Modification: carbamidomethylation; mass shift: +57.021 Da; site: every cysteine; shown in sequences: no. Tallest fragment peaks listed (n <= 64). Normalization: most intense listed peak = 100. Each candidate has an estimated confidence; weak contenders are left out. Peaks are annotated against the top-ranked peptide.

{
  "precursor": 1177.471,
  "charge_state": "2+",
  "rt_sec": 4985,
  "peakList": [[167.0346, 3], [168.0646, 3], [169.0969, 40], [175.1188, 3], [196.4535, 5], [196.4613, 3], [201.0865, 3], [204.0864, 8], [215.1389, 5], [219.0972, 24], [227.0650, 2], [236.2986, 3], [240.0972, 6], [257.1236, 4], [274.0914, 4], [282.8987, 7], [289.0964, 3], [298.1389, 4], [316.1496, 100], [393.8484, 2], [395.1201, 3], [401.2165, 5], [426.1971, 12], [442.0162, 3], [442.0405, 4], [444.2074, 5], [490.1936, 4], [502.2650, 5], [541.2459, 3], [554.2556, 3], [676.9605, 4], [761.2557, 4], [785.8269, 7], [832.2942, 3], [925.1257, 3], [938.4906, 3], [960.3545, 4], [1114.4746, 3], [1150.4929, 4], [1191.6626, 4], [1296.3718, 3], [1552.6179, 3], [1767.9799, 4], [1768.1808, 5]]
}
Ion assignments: y3 (316.1496); internal PA (169.0969); y2 (219.0972); y4-H2O (426.1971); y4 (444.2074); b4 (502.2650); b2 (215.1389); b3 (401.2165); internal WTSD (490.1936); internal QQ (257.1236); y3-H2O (298.1389); y5-H2O (554.2556); internal CQ (289.0964); y2-H2O (201.0865)
Possible peptides:
  TLWTSDSCQADGEDSEQQPAE (90%)
Modified residues: only the fixed ones
Monoisotopic mass: 2352.9288 Da
Cleavages seen: 6 of 20
Protein: 14-3-3 domain-containing protein (ywhaz, A0A671TNW1)
Residues: 227-247
Taxon: Sparus aurata
Observed mass: 2352.927 Da
Termini: one end was not made by the enzyme
Order taken from the database: T1-L2, S5-Q17, A20-E21

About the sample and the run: Species: Sparus aurata. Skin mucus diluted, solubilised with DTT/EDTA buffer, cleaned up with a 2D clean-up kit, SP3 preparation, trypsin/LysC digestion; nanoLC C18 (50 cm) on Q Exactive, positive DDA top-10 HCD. Recorded for this sample: material: skin mucus; treatment: hypoxia. The digestion used trypsin. Acquisition was done on Q Exactive.